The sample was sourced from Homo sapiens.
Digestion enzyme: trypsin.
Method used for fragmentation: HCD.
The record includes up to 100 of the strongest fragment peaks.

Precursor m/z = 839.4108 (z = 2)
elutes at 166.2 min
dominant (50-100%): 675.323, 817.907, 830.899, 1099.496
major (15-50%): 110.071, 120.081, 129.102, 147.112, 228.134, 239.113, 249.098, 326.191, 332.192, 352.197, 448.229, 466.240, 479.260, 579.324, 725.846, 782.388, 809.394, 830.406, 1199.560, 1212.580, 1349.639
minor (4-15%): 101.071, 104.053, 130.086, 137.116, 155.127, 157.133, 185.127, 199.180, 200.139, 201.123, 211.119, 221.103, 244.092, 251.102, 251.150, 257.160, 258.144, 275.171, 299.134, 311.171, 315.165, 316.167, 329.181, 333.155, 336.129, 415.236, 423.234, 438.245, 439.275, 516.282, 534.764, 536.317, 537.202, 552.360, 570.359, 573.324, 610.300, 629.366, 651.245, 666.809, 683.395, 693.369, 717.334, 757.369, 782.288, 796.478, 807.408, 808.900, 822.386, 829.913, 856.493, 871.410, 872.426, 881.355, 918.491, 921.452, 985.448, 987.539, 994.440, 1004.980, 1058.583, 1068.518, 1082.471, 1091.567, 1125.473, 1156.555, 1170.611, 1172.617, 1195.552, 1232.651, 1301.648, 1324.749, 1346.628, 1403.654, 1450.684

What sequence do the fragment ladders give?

Precursor m/z 839.4108, charge 2+, neutral mass 1676.807 Da.

y ions: C-terminus first, starting mass water plus a proton (19.018):
y1 147.112: +128.094 = K
y2 275.171: +128.059 = Q
y3 332.192: +57.021 = G
y4 479.260: +147.068 = F
y5 610.300: +131.040 = M
y6 757.369: +147.069 = F
y7 871.410: +114.041 = N
y8 985.448: +114.038 = N
y9 1099.496: +114.048 = N
y10 1212.580: +113.084 = L/I
y11 1349.639: +137.059 = H
y12 1450.684: +101.045 = T
From the last y ion up to MH+: 227.13 = perhaps A + R, or L/I + N, or Q + V (order unknown)

Here is the b series, read from the N-terminus and starting from a proton (1.007):
b2 228.134: +227.127 = perhaps A + R, or L/I + N, or Q + V (order unknown)
b3 329.181: +101.047 = T
b4 466.240: +137.059 = H
b5 579.324: +113.084 = L/I
b6 693.369: +114.045 = N
b7 807.408: +114.039 = N
b8 921.452: +114.044 = N
b9 1068.518: +147.066 = F
b10 1199.560: +131.042 = M
b11 1346.628: +147.068 = F
b12 1403.654: +57.026 = G
From the end of the b ladder to the whole peptide (MH+, less water): 256.15 = perhaps K + Q (order unknown)

From these steps alone: (227.127 Da)THLNNNFMFGQK. Any L could be I.

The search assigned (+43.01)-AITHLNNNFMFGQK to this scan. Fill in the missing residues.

(+43.01)-AI weighs 227.127, for the gap of 227.127.
Its calculated mass is 1676.809 Da, and the precursor gives 1676.807.

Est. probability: 99%
Peak assignments: y1 147.112 | y2 275.171 | y3 332.192 | y4 479.260 | y5 610.300 | y6 757.369 | y7 871.410 | y8 985.448 | y9 1099.496 | y10 1212.580 | y11 1349.639 | y11(2+) 675.323 | y12 1450.684 | y12(2+) 725.846 | y13(2+) 782.388 | b2 228.134 | b3 329.181 | b4 466.240 | b5 579.324 | b6 693.369 | b7 807.408 | b8 921.452 | b9 1068.518 | b9(2+) 534.764 | b10 1199.560 | b11 1346.628 | b12 1403.654 | y1-H2O 129.102 | y1-NH3 130.086 | y2-H2O 257.160 | y2-NH3 258.144 | y3-NH3 315.165 | y9-NH3 1082.471 | y10-NH3 1195.552 | y11-NH3(2+) 666.809 | y12-NH3(2+) 717.334 | b3-H2O 311.171 | b4-H2O 448.229 | a2 200.139 | a4 438.245 | p-H2O(2+) 830.406 | p-NH3(2+) 830.899 | internal-TH-CO 211.119 | internal-TH-H2O 221.103 | internal-TH 239.113 | internal-HL 251.150 | internal-FGQ 333.155 | internal-ITH 352.197 | imm(Q) 101.071 | imm(M) 104.053 | imm(H) 110.071 | imm(F) 120.081